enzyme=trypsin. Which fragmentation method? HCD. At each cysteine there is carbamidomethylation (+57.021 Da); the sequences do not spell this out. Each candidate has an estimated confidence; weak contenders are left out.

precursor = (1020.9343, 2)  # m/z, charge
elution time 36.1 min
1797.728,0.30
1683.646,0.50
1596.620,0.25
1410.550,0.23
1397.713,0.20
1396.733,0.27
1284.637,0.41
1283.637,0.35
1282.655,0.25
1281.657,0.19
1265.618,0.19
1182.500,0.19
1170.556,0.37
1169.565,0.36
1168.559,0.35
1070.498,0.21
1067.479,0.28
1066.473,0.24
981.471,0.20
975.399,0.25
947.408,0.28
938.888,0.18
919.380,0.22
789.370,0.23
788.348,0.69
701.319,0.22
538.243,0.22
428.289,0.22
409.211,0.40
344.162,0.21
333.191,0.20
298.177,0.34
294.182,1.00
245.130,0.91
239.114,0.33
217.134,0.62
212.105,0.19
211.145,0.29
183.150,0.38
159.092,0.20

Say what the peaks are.
| m/z | ion |
|---|---|
| 294.182 | y2 |
| 409.211 | y3 |
| 538.243 | y4 |
| 701.319 | y5 |
| 788.348 | y6 |
| 919.380 | y7 |
| 1066.473 | y8 |
| 1410.550 | y11 |
| 1596.620 | y13 |
| 1683.646 | y14 |
| 947.408 | y16++ |
| 245.130 | b2 |
| 975.399 | b9 |
| 938.888 | y16-NH3++ |
| 217.134 | a2 |
| 183.150 | internal-PL-CO |
| 211.145 | internal-PL |
| 298.177 | internal-PLS |
| 1067.479 | y8 isotope |

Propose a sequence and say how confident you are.
FPLSGENDDFMSYEDFK
Reliability: almost certain

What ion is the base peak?
That peak, m/z 294.182, is y2: the last 2 residues (FK), charge 1+.

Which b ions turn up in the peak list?
b2 and b9.

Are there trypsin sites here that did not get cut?
No missed cleavages.

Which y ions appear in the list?
y2, y3, y4, y5, y6, y7, y8, y11, y13, y14 and y16.